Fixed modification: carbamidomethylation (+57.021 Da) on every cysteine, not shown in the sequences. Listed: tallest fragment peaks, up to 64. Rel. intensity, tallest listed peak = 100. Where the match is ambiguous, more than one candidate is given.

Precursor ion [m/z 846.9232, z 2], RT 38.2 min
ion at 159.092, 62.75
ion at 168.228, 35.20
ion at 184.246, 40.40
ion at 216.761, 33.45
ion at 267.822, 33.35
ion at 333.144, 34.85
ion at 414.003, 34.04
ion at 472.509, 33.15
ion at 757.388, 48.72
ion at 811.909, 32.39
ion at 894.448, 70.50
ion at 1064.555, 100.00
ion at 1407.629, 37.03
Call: AAWNWGLHVTSSAHR [60%]
Matched peaks: 159.092 imm W, 757.388 y7, 894.448 y8, 1064.555 y10

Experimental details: This one is from Aspergillus brasiliensis CBS 101740. Sample details: strain: CBS 101740; material: conidia; treatment: untreated control; dose: 0 J/cm2. Proteolysis: trypsin. Instrument used: Q Exactive HF.